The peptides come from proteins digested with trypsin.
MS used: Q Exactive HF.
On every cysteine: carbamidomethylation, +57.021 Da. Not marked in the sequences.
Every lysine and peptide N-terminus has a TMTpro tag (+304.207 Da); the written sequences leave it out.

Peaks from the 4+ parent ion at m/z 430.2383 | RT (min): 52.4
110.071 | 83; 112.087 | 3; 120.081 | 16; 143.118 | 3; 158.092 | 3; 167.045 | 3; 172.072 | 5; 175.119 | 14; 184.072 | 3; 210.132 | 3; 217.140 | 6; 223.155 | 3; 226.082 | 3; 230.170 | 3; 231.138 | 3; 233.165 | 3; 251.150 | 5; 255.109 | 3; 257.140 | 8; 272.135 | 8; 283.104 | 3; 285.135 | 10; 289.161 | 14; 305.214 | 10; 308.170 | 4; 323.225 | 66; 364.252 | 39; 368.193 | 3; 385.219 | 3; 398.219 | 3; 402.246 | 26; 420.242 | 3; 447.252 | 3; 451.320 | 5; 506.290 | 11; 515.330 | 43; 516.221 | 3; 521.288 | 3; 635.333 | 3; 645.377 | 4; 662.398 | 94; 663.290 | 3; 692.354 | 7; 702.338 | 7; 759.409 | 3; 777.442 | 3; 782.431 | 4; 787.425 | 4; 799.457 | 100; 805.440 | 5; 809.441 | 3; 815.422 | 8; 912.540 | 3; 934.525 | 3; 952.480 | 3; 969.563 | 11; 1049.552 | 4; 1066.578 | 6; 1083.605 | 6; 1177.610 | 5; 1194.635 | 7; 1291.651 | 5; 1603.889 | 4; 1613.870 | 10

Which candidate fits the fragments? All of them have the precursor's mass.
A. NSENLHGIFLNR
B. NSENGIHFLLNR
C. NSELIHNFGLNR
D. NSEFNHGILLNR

Choose B, NSENGIHFLLNR. The b and y ions that match come to 8 for A, 11 for B, 6 for C and 7 for D.

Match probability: 0.99
Marked peaks:
175.119	y1+
289.161	y2+
402.246	y3+
515.330	y4+
662.398	y5+
799.457	y6+
912.540	y7+
969.563	y8+
1083.605	y9+
506.290	b2+
635.333	b3+
158.092	y1-NH3+
272.135	y2-NH3+
385.219	y3-NH3+
645.377	y5-NH3+
782.431	y6-NH3+
1066.578	y9-NH3+
1194.635	y10-H2O+
172.072	internal NG
223.155	internal IH-CO
251.150	internal IH
257.140	internal HF-CO
285.135	internal HF
308.170	internal GIH
398.219	internal IHF
110.071	H immonium
112.087	R-NH3 immonium
120.081	F immonium
305.214	cleaved tag